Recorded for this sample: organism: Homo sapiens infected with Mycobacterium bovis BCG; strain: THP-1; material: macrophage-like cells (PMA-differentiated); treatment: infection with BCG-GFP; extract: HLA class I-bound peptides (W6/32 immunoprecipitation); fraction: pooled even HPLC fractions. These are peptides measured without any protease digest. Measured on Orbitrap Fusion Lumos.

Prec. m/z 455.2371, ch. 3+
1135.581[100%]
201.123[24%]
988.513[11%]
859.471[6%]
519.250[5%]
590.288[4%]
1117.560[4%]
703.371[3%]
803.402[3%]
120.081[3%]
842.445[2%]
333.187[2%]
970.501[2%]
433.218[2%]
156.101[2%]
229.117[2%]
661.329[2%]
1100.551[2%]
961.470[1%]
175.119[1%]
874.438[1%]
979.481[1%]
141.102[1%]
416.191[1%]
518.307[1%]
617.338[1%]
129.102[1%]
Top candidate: DIFERIAGEASR
Conf.: 0.99
Mods: none
Monoisotopic mass: 1362.6892 Da
Precursor mass error: +0.2 ppm
Backbone bonds with an ion: 8 of 11
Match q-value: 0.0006
Precursor neutral mass: 1362.689 Da
Stretches of unproven order: D1-I2, G8-E9, A10-S11
Ions assigned: 175.12 (y1), 333.19 (y3), 519.25 (y5), 590.29 (y6), 703.37 (y7), 859.47 (y8), 988.51 (y9), 1135.58 (y10), 229.12 (b2), 661.33 (b5), 842.45 (y8-17), 970.50 (y9-18), 201.12 (a2), 433.22 (int. FER), 120.08 (immonium F)